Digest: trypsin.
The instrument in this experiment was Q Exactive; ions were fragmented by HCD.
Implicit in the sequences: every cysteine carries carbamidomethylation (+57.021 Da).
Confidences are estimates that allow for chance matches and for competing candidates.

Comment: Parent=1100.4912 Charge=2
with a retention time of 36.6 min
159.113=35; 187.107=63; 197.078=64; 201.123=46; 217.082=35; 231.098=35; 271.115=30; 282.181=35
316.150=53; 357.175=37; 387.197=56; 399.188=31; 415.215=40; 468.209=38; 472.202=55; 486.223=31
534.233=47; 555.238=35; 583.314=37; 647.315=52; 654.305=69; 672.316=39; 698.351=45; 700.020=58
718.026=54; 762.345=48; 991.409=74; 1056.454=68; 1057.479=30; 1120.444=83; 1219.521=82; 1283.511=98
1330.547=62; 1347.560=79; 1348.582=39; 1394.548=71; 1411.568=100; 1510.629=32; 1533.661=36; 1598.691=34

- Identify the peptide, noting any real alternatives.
  VSIDTSSVQYENDDLM[+15.9949]RPD (confidence 0.99)

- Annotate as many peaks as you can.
  * 159.113 = a2
* 187.107 = b2
* 201.123 = int SI
* 217.082 = int DT
* 231.098 = y2
* 282.181 = b3-H2O
* 316.150 = int SID
* 387.197 = y3
* 415.215 = b4
* 534.233 = y4
* 583.314 = y5-CH4SO
* 647.315 = y5
* 672.316 = b7-H2O
* 762.345 = y6
* 991.409 = y8
* 1056.454 = y9-CH4SO
* 1120.444 = y9
* 1219.521 = y10-CH4SO
* 1283.511 = y10
* 1394.548 = y11-NH3
* 1411.568 = y11
* 1510.629 = y12

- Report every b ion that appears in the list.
  b2 and b4.

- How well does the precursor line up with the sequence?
  Compared with the calculated m/z (1100.4892), the error amounts to +1.9 ppm.